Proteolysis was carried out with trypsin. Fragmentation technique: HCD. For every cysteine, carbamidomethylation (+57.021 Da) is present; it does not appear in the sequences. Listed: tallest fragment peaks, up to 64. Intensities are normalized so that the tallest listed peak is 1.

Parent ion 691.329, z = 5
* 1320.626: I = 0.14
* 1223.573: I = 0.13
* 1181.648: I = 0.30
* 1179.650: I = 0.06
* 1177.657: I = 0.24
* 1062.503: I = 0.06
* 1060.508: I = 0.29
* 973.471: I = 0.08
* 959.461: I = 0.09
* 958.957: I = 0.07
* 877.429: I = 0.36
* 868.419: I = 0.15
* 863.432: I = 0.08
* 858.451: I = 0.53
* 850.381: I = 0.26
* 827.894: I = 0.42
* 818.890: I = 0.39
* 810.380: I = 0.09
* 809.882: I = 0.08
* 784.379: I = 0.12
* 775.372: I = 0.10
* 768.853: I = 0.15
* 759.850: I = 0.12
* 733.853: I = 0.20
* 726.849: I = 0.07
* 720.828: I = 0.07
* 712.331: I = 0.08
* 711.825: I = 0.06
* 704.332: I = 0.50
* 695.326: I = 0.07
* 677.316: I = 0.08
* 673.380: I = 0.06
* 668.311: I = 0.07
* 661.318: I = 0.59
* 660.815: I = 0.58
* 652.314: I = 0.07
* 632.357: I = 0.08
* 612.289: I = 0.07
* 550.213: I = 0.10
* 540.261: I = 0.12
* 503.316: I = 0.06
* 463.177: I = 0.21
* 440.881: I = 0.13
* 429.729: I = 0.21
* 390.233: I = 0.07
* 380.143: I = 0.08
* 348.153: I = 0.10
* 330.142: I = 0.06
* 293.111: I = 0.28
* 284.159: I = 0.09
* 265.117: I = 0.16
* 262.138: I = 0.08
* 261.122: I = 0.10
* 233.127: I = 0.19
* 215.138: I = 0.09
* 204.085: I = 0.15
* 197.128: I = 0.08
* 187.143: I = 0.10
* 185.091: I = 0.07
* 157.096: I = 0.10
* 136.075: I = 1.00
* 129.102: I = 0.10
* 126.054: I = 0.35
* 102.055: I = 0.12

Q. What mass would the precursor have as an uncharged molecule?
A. It comes to 3451.609 Da, via (m/z − 1.00728) × 5.

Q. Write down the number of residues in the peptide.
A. 30 residues.

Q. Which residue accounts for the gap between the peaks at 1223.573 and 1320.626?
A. The separation is 97.053, consistent with proline (P) at residue mass 97.053.

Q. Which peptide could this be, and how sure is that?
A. ITSPDKPRPMPMDTSVYESPYSDPEELKDK
Confidence in the match: 0.99

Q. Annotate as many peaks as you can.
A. 102.055 = imm E | 129.102 = y1-H2O | 136.075 = imm Y | 157.096 = SP-CO internal | 185.091 = SP internal | 187.143 = a2 | 197.128 = b2-H2O | 215.138 = b2 | 233.127 = PY-CO internal | 261.122 = PY internal | 262.138 = y2 | 265.117 = YE-CO internal | 284.159 = b3-H2O | 293.111 = YE internal | 330.142 = SPY-H2O internal | 348.153 = SPY internal | 380.143 = YES internal | 390.233 = y3 | 429.729 = y7^2 | 440.881 = y11^3 | 463.177 = PYSD internal | 503.316 = y4 | 612.289 = y10^2 | 632.357 = y5 | 660.815 = y11^2 | 661.318 = y11^2+i | 695.326 = y12-H2O^2 | 704.332 = y12^2 | 733.853 = b13^2 | 759.850 = y13-H2O^2 | 768.853 = y13^2 | 775.372 = b14-H2O^2 | 784.379 = b14^2 | 818.890 = b15-H2O^2 | 827.894 = b15^2 | 850.381 = y14^2 | 858.451 = y7 | 868.419 = b16-H2O^2 | 877.429 = b16^2 | 958.957 = b17^2 | 959.461 = b17^2+i | 973.471 = y8 | 1060.508 = y9 | 1223.573 = y10 | 1320.626 = y11

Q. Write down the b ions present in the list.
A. b2, b13, b14, b15, b16 and b17.

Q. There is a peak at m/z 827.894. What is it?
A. That peak, m/z 827.894, is b15^2: the first 15 residues (ITSPDKPRPMPMDTS), charge 2+.

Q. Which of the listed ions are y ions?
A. y2, y3, y4, y5, y7, y8, y9, y10, y11, y12, y13 and y14.